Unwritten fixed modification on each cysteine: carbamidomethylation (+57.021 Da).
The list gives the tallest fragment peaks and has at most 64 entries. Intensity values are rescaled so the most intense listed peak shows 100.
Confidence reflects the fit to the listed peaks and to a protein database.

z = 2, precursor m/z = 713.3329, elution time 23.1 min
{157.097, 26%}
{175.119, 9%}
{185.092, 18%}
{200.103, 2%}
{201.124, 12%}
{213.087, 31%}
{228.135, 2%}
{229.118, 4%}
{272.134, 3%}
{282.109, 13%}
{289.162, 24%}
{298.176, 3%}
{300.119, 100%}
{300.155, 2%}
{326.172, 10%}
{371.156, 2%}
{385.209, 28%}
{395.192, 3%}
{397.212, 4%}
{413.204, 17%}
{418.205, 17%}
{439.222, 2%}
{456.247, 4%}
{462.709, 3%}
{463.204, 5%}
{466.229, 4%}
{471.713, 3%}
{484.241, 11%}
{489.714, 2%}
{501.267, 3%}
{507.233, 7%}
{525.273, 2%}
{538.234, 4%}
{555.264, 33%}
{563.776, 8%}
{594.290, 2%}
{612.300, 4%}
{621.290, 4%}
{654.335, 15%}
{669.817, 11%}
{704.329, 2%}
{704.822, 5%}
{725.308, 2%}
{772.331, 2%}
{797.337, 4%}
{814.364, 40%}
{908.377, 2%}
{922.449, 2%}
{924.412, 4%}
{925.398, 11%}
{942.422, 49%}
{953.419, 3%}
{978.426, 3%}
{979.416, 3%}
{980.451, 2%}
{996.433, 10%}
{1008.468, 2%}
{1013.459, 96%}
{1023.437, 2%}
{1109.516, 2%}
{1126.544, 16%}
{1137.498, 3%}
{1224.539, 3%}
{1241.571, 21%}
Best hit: SPDIAQCVHENR (prob. 0.99)
Modifications: only the fixed ones
Formula: C57H92N20O21S
Calculated mass: 1424.6467 Da
Error: +3.2 ppm
Matched intensity: 94%
Cleavages seen: 11 of 11
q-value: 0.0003
Termini: one end was not made by the enzyme
Residues whose order the peaks leave open: none
Interpreted peaks:
y1 175.119
y2 289.162
y3 418.205
y4 555.264
y5 654.335
y6 814.364
y7 942.422
y7 2+ 471.713
y8 1013.459
y8 2+ 507.233
y9 1126.544
y9 2+ 563.776
y10 1241.571
y10 2+ 621.290
y11 2+ 669.817
b2 185.092
b3 300.119
b4 413.204
b5 484.241
b6 612.300
b7 772.331
b10 1137.498
y2-NH3 272.134
y4-NH3 538.234
y6-NH3 797.337
y7-H2O 924.412
y7-NH3 925.398
y7-H2O 2+ 462.709
y7-NH3 2+ 463.204
y8-NH3 996.433
y9-NH3 1109.516
y10-NH3 1224.539
b3-H2O 282.109
b4-H2O 395.192
b5-H2O 466.229
b6-H2O 594.290
a2 157.097
a4 385.209
a5 456.247
prec-H2O 2+ 704.329
prec-NH3 2+ 704.822
internal-AQ 200.103
internal-DI-CO 201.124
internal-PD 213.087
internal-DI 229.118
internal-DIA 300.155
internal-PDI 326.172

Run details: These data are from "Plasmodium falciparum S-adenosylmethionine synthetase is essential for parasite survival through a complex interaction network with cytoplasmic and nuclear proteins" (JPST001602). Recorded for this sample: organism: Plasmodium falciparum; strain: NF54; extract: streptavidin pull-down of biotinylated proteins; method: nanoLC-MS/MS Orbitrap Exploris 480 DDA positive mode. Digestion was done with trypsin. Precursor fragmentation: HCD.